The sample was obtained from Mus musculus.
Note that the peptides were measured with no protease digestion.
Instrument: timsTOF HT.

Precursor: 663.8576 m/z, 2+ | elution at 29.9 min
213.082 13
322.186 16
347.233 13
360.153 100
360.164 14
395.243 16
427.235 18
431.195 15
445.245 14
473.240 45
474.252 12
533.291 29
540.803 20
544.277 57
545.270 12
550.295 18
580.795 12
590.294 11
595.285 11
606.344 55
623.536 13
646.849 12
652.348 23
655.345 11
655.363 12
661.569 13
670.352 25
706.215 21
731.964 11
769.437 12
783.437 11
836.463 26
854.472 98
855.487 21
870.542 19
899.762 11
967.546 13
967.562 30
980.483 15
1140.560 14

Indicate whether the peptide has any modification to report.
No.

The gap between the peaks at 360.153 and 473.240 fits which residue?
The interval measures 113.087 and matches leucine or isoleucine (L/I), residue mass 113.084.

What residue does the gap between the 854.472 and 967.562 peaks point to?
The separation is 113.090, consistent with leucine or isoleucine (L/I) at residue mass 113.084.

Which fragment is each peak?
347.23 is y3, 533.29 is y5, 670.35 is y6, 783.44 is y7, 854.47 is y8, 967.56 is y9, 606.34 is y11++, 360.15 is b3, 473.24 is b4, 544.28 is b5, 980.48 is b9, 652.35 is y6-H2O, 836.46 is y8-H2O, 445.25 is a4, 655.35 is precursor-NH3++, 322.19 is internal-AIH

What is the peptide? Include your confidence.
  DPFIAIHADSKL - 99%

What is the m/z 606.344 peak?
m/z 606.344 represents y11++, namely the last 11 residues (PFIAIHADSKL), charge 2+.